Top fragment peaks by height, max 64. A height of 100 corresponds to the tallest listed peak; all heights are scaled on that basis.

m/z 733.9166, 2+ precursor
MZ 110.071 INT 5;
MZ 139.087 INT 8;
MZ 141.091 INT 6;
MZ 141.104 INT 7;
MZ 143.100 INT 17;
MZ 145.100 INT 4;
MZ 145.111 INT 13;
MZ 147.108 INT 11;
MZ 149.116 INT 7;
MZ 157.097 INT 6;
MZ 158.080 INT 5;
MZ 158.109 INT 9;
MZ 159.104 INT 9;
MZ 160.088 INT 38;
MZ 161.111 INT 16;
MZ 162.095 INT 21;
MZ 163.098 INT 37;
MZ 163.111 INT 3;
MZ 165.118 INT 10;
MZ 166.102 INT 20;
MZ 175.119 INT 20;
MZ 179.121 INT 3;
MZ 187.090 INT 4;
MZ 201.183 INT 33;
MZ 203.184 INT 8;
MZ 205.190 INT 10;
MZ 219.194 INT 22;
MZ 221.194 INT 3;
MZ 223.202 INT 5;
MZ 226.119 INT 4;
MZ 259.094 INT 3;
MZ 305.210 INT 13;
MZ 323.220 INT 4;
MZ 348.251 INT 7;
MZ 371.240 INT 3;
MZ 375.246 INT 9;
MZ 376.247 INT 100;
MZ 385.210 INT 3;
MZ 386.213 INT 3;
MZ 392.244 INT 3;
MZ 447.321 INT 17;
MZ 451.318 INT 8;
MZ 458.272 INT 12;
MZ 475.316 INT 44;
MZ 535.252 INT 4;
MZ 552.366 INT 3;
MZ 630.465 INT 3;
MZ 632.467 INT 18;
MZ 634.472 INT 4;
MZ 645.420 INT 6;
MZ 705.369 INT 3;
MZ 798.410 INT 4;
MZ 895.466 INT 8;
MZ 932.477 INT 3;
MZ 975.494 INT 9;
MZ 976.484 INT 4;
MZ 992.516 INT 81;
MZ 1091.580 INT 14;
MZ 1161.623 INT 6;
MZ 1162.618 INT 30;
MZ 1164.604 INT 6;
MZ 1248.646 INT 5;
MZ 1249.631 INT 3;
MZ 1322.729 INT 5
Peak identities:
y_1: 175.119
whole tag: 305.210
a_1: 348.251
y_3: 371.240
b_1: 376.247
a_2: 447.321
y_4: 458.272
b_2: 475.316
int PPPNE: 535.252
y_7: 798.410
y_8: 895.466
y_9-17: 975.494
y_9: 992.516
y_10: 1091.580
Proposed sequence: [iTRAQ8plex]-AVPPPNESPVR, almost certain
Formula: C58[13C]7H107N18[15N]O19
Precursor error: -0.6 ppm
Backbone bonds with an ion: 7 of 10
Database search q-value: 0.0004
Protein's organism: Acanthochromis polyacanthus
Observed mass: 1465.819 Da

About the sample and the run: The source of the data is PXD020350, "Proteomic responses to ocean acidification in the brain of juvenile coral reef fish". The sample is from Acanthochromis polyacanthus. The sample: material: whole brain; time: juvenile, 5 weeks old; extract: protein, tryptic peptides, SCX fractionated; mixed channels: control and elevated CO2 (short-term, long-term, inter-generational) for sensitive and tolerant parental phenotypes. The proteins were cleaved with trypsin. Source instrument: Q Exactive HF.